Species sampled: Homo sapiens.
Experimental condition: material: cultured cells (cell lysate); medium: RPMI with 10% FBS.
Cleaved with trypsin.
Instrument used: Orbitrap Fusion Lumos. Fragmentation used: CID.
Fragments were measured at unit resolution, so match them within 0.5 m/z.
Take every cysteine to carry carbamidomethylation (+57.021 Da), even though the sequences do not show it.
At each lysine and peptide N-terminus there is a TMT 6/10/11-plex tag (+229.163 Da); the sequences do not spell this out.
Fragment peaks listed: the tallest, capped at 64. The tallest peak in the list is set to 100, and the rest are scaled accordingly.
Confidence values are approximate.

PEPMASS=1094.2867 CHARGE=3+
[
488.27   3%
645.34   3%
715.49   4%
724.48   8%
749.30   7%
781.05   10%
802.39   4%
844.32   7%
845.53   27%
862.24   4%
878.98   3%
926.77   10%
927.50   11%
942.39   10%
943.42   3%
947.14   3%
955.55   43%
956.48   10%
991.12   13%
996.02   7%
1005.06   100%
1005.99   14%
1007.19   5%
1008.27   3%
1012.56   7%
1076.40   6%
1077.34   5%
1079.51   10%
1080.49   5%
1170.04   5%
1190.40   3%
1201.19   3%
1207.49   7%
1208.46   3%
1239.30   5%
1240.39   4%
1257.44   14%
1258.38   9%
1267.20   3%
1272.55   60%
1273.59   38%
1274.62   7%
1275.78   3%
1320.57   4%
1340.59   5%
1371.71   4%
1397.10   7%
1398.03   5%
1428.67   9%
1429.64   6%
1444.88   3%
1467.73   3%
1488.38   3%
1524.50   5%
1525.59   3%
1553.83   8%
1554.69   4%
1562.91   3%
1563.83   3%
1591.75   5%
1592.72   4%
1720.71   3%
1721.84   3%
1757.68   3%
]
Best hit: none found